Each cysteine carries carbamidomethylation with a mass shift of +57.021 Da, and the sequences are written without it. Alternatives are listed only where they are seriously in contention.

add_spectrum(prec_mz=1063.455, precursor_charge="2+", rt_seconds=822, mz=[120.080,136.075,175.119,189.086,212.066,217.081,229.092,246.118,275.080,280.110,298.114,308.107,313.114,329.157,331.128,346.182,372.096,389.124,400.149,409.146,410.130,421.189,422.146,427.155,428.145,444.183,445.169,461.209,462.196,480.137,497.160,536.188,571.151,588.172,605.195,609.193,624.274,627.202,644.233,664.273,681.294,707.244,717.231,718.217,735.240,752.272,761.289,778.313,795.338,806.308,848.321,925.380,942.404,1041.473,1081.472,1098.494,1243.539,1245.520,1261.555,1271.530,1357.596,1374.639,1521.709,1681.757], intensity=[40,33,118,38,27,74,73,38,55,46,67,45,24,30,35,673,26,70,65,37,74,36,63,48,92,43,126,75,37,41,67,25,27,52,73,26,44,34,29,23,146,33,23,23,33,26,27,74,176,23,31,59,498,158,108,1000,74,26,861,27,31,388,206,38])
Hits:
1. SENNCFLYGVFNGYDGNR (confidence 99%)
Formula: C92H128N26O31S; Calculated monoisotopic mass: 2124.8960 Da; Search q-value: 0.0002; Measured neutral mass: 2124.895 Da; Order not fixed by the main ion series: S1-E2, G16-N17
Fragment annotation: 120.080 -> Imm-F, 136.075 -> Imm-Y, 175.119 -> y1, 189.086 -> a2, 217.081 -> b2, 229.092 -> internal NN, 275.080 -> internal NC, 280.110 -> internal CF-CO, 308.107 -> internal CF, 313.114 -> b3-H2O, 329.157 -> y3-NH3, 331.128 -> b3, 346.182 -> y3, 389.124 -> internal NNC, 421.189 -> internal CFL, 422.146 -> internal NCF, 427.155 -> b4-H2O, 428.145 -> b4-NH3, 444.183 -> y4-NH3, 445.169 -> b4, 461.209 -> y4, 536.188 -> internal NNCF, 588.172 -> b5-NH3, 605.195 -> b5, 624.274 -> y5, 664.273 -> y6-NH3, 681.294 -> y6, 735.240 -> b6-NH3, 752.272 -> b6, 778.313 -> y7-NH3, 795.338 -> y7, 848.321 -> b7-NH3, 925.380 -> y8-NH3, 942.404 -> y8, 1041.473 -> y9, 1081.472 -> y10-NH3, 1098.494 -> y10, 1243.539 -> y11-H2O, 1261.555 -> y11, 1374.639 -> y12, 1521.709 -> y13

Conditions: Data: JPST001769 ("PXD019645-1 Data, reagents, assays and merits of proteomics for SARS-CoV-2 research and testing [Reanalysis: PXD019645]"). Protein cleavage by trypsin. Tandem mass spectra were obtained on Orbitrap Fusion Lumos.